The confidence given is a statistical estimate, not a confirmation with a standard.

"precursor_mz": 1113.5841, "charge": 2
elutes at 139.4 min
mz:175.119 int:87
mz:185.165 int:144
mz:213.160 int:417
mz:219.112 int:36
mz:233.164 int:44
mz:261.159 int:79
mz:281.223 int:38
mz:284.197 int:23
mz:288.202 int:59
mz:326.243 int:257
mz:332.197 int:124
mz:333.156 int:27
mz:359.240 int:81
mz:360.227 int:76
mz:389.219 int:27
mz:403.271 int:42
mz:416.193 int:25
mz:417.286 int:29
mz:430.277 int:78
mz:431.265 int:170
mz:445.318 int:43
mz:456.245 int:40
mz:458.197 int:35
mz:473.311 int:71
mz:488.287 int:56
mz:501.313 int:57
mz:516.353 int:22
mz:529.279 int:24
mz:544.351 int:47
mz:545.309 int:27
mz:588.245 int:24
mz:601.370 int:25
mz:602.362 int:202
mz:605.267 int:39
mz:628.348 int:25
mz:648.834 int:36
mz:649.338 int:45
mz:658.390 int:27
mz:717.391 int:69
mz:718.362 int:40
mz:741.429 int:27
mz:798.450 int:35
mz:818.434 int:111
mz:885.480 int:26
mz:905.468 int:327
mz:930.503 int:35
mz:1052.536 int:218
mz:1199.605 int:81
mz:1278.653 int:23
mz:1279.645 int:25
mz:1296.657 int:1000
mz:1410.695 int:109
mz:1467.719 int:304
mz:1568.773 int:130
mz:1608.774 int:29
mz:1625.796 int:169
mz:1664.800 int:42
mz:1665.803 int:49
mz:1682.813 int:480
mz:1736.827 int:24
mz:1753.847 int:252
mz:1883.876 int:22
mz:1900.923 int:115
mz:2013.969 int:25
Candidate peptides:
- IVIFAGGTGNPFFSTDTAAALR | high, 99%
Share of listed intensity explained: 92%; Cleavages seen: 20 of 21; Protein: Uridylate kinase (pyrH, O66929); Position in protein: 130-151; Protein's organism: Aquifex aeolicus; Precursor neutral mass: 2225.154 Da
Fragment ions:
175.119 → y1
288.202 → y2
359.240 → y3
430.277 → y4
501.313 → y5
602.362 → y6
717.391 → y7
818.434 → y8
905.468 → y9
1052.536 → y10
1199.605 → y11
1296.657 → y12
648.834 → y12^2+
1410.695 → y13
1467.719 → y14
1568.773 → y15
1625.796 → y16
1682.813 → y17
1753.847 → y18
1900.923 → y19
213.160 → b2
326.243 → b3
473.311 → b4
544.351 → b5
601.370 → b6
658.390 → b7
930.503 → b10
1278.653 → y12-H2O
1608.774 → y16-NH3
1664.800 → y17-H2O
1736.827 → y18-NH3
1883.876 → y19-NH3
741.429 → b8-H2O
798.450 → b9-H2O
185.165 → a2
445.318 → a4
516.353 → a5
219.112 → internal-FA
233.164 → internal-IF-CO
261.159 → internal-IF
332.197 → internal-IFA
333.156 → internal-FAGG
360.227 → internal-VIF
389.219 → internal-IFAG
416.193 → internal-GNPF
431.265 → internal-VIFA
649.338 → y12^2+ 13C
1665.803 → y17-H2O 13C

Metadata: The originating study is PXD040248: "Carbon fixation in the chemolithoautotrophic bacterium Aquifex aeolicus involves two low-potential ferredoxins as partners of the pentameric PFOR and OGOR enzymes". Sample organism: Aquifex aeolicus. Conditions of this sample: strain: VF5; material: cells; medium: SME mineral medium with thiosulfate under H2/CO2; time: late exponential phase; extract: total protein extract (5% SDS), S-Trap digestion. The peptides come from proteins digested with trypsin. Fragmentation: HCD; instrument: Q Exactive.